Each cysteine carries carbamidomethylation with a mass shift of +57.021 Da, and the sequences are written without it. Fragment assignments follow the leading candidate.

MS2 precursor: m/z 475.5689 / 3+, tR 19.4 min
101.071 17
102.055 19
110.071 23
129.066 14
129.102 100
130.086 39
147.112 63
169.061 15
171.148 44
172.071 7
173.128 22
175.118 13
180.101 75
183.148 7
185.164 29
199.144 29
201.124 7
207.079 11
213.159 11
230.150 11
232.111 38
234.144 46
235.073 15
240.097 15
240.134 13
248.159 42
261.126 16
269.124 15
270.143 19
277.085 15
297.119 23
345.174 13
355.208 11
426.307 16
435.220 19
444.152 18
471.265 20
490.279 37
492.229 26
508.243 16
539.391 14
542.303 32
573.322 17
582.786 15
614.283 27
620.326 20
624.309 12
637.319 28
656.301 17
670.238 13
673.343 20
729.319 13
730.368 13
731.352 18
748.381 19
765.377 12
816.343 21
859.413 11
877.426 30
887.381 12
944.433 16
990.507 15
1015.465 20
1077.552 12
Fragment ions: y1 147.112; y2 234.144; y4 492.229; y5 620.326; y6 748.381; y7 877.426; y8 990.507; y10++ 582.786; y11++ 656.301; b2 261.126; y1-H2O 129.102; y1-NH3 130.086; y3-H2O 345.174; y6-H2O 730.368; y6-NH3 731.352; y7-H2O 859.413; y11-CH4SO++ 624.309; Q immonium 101.071; E immonium 102.055
Leading candidate: IM[+15.9949]SSLEQKEESK
Chance of being right: 99%
Elemental formula: C58H101N15O24S
Calculated mass: 1423.6865 Da
Precursor mass error: -1.1 ppm
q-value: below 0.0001
From protein: 14-3-3 protein epsilon (MEDL_53474, A0A8S3UF93)
Observed mass: 1423.685 Da
Residues the ladder does not order: none
Probably mixed in: KVVVIASDGSDHAK (3+), giving y3 355.208; b4 426.307; b5 539.391; y6 614.283; y8 816.343; y9 887.381

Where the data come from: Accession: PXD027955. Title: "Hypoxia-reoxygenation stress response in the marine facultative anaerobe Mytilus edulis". Origin (species): Mytilus edulis. The sample: material: digestive gland mitochondria; extract: phosphoprotein enrichment; treatment: hypoxia-reoxygenation (10 min anoxia, 15 min reoxygenation). Digestion enzyme: trypsin. The experiment used Q Exactive as its mass spectrometer.